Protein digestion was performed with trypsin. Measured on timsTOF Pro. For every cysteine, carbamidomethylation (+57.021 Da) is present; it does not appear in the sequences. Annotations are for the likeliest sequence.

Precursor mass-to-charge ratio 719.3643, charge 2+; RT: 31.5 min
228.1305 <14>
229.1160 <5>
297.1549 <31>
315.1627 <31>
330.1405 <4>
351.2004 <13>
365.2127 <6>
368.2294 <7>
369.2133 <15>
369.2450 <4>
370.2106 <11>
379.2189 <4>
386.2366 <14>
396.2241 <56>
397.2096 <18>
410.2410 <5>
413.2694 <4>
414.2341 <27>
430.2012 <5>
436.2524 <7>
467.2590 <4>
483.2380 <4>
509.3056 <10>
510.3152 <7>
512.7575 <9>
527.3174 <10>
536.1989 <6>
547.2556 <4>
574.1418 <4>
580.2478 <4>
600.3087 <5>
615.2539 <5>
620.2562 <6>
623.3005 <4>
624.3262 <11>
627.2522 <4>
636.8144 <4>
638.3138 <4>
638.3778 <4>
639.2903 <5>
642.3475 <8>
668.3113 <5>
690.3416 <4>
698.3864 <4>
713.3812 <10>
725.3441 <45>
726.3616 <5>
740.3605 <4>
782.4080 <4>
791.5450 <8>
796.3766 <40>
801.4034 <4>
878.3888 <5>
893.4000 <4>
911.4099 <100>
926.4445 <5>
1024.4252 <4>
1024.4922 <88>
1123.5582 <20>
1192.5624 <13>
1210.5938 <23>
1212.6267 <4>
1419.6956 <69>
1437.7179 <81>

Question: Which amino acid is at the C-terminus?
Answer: The residue is lysine (K).

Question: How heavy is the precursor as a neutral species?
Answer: 1436.714 Da, from (m/z − 1.00728) × 2.

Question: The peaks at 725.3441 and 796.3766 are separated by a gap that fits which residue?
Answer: The spacing of 71.0325 matches alanine (A), whose residue mass is 71.0371.

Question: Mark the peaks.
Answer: 365.2127: y3+; 436.2524: y4+; 638.3138: y6+; 725.3441: y7+; 796.3766: y8+; 911.4099: y9+; 1024.4922: y10+; 1123.5582: y11+; 1210.5938: y12+; 228.1305: b2+; 315.1627: b3+; 414.2341: b4+; 527.3174: b5+; 642.3475: b6+; 713.3812: b7+; 893.4000: y9-H2O+; 297.1549: b3-H2O+; 396.2241: b4-H2O+; 397.2096: b4-NH3+; 509.3056: b5-H2O+; 624.3262: b6-H2O+; 782.4080: b8-H2O+; 386.2366: a4+; 1437.7179: p+; 229.1160: internal ID

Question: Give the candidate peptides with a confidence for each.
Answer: LNSVIDASSDAFAK
Est. probability: 99%

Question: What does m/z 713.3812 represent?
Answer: m/z 713.3812 is due to b7+, that is, the first 7 residues (LNSVIDA), charge 1+.

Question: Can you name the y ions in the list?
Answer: y3, y4, y6, y7, y8, y9, y10, y11 and y12.

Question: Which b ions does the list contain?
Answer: b2, b3, b4, b5, b6 and b7.

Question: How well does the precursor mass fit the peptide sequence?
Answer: With a calculated m/z of 719.3646, the error comes to -0.5 ppm.